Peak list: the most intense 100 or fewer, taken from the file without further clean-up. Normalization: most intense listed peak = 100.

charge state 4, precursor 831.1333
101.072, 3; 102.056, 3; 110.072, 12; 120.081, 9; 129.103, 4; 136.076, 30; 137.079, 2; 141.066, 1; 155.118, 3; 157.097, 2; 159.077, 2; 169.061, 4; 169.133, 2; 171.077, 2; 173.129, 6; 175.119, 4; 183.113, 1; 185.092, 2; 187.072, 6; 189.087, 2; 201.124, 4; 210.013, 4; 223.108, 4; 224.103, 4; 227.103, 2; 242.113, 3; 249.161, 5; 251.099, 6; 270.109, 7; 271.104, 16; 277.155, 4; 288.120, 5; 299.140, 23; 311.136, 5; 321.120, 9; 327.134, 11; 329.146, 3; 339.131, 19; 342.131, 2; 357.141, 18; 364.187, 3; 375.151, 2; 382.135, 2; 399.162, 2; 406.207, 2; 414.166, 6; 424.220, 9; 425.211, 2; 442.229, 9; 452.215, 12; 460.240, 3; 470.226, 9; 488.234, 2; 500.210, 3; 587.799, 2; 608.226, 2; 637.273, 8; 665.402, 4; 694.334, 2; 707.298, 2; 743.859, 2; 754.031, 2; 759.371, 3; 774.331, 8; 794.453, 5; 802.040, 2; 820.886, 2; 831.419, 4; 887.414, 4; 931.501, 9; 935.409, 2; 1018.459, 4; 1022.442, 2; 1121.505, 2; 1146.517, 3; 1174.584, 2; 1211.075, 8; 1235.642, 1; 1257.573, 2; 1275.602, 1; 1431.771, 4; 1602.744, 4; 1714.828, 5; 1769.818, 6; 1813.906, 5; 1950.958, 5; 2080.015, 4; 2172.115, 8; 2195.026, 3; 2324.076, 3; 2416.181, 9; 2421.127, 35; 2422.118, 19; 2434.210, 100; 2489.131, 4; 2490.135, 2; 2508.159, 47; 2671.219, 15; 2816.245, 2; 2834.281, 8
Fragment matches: 271.104: y_2 +HD, 399.162: y_3 +Q, 500.210: y_4 +T, 637.273: y_5 +H, 774.331: y_6 +H, 887.414: y_7 +I, 1018.459: y_8 +M, 1146.517: y_9 +Q, 694.334: y_11++ +LQ, 743.859: y_12++ +V, 1714.828: y_14 +LD, 1813.906: y_15 +V, 1950.958: y_16 +H, 2080.015: y_17 +E, 2195.026: y_18 +D, 2324.076: y_19 +E, 2421.127: y_20 +P, 1211.075: y_20++, 2508.159: y_21 +S, 2671.219: y_22 +Y, 2834.281: y_23 +Y, 187.072: b_2 +EG, 288.120: b_3 +T, 375.151: b_4 +S, 488.234: b_5 +I, 382.135: y_3-NH3, 2816.245: y_23-H2O, 169.061: b_2-H2O, 270.109: b_3-H2O, 357.141: b_4-H2O, 470.226: b_5-H2O, 102.056: a_1, 159.077: a_2, 460.240: a_5, 157.097: internal SP-CO, 171.077: internal TS-H2O, 173.129: internal SI-CO, 183.113: internal SI-H2O, 185.092: internal SP, 189.087: internal TS, 201.124: internal SI, 227.103: internal PE, 249.161: internal IY-CO, 277.155: internal IY, 299.140: internal YY-CO, 327.134: internal YY, 342.131: internal PED, 364.187: internal SIY, 414.166: internal YYS, 707.298: internal PEDEHV, 101.072: imm Q, 110.072: imm H, 136.076: imm Y, 137.079: imm Y isotope, 2422.118: y_20 isotope
Putative peptide: EGTSIYYSPEDEHVLDVLQQMIHHTQHD (confident, 99%)
PTMs: none | Molecular formula: C144H213N39O50S | Precursor mass error: -0.1 ppm | Bond coverage: 23 of 27 | Organism: Bacillus subtilis | Observed mass: 3320.504 Da

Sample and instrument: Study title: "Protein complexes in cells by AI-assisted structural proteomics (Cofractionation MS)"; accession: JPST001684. Source organism: Bacillus subtilis subsp. subtilis str. 168. The peptides result from digestion with trypsin. What were the spectra measured on? Q Exactive.